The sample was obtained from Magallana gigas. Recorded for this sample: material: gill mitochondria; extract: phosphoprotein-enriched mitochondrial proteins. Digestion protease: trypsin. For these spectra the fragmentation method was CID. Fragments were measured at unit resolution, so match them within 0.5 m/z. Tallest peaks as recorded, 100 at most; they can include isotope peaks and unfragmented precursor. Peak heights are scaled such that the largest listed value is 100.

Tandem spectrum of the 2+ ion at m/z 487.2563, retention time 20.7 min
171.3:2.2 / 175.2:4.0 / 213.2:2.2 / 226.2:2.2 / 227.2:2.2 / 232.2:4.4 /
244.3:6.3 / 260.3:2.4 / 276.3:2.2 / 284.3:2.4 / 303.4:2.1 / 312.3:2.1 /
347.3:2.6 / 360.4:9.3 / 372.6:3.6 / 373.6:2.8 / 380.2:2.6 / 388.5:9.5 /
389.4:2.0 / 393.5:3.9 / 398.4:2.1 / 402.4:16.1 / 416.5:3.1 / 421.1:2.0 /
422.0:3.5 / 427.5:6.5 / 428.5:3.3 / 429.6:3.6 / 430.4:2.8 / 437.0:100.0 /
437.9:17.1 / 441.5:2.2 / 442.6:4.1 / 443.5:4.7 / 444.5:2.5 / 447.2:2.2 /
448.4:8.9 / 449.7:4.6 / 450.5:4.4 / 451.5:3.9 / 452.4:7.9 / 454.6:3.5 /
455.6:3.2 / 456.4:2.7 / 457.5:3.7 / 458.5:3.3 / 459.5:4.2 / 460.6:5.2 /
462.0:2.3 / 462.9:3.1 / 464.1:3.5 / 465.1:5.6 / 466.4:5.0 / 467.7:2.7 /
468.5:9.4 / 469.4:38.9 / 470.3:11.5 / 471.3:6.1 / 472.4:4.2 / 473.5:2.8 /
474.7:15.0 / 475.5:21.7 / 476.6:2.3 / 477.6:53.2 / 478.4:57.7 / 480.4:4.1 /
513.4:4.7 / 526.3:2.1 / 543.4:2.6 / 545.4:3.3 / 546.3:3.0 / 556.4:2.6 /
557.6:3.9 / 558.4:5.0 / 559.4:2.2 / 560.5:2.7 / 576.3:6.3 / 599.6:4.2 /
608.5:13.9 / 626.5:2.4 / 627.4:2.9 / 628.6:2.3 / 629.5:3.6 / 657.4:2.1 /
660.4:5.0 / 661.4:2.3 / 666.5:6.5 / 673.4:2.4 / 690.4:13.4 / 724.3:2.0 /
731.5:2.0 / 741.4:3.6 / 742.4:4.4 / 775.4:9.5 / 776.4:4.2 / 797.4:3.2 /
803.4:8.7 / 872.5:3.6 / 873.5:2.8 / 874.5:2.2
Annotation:
ion	m/z
b2	171.3
y1	175.2
y2	232.2
b3	284.3
y3	347.3
b4	398.4
y7^2	402.4
y4	448.4
parent-H2O^2	478.4
b5	526.3
y5	576.3
b6	627.4
y6	690.4
b7	742.4
y7	803.4
Top candidate: VALNQTDGR - 99%
Error: -0.8 ppm
Intensity explained: 20%
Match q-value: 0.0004
Order taken from the database: V1-A2